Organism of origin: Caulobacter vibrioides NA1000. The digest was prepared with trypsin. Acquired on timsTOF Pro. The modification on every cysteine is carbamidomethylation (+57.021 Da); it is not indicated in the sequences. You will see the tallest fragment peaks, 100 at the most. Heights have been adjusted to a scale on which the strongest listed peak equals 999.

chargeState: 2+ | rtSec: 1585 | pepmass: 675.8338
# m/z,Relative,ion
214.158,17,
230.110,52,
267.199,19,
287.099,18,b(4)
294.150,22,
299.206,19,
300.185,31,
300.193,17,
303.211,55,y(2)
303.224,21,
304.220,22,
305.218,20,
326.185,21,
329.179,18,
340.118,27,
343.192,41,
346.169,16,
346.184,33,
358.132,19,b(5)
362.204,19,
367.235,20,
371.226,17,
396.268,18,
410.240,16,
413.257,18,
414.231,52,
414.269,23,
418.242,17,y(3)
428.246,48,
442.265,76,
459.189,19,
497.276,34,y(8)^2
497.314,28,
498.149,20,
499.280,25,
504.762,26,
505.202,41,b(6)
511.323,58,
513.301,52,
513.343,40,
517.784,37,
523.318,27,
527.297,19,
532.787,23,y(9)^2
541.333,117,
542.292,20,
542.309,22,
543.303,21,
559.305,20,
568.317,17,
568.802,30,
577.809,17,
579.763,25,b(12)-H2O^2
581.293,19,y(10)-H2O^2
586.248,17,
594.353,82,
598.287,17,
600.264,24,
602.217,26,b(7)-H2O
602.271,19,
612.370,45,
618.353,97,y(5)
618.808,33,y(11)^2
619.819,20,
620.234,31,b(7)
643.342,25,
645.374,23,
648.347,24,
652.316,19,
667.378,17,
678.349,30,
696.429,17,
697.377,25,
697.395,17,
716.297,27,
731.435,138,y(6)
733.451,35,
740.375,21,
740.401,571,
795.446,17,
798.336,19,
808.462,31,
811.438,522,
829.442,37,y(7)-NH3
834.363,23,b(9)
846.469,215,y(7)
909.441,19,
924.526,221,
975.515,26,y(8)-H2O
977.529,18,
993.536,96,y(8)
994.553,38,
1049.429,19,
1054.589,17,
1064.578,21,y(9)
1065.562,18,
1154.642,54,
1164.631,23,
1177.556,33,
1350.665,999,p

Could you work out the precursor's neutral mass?
(m/z − 1.00728) × 2 = 1349.653 Da.

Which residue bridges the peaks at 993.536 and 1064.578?
The gap amounts to 71.042; the matching residue is alanine (A) at residue mass 71.037.

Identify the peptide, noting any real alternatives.
GGGDAFDLTVDKR (99%)
Likely co-fragmented peptide: VVTQLAPTPVGNR/2 at m/z 676.39, with b(3) 300.19, y(3) 346.18, b(5) 541.33, b(6) 612.37, y(7) 740.40, y(8) 811.44, y(9) 924.53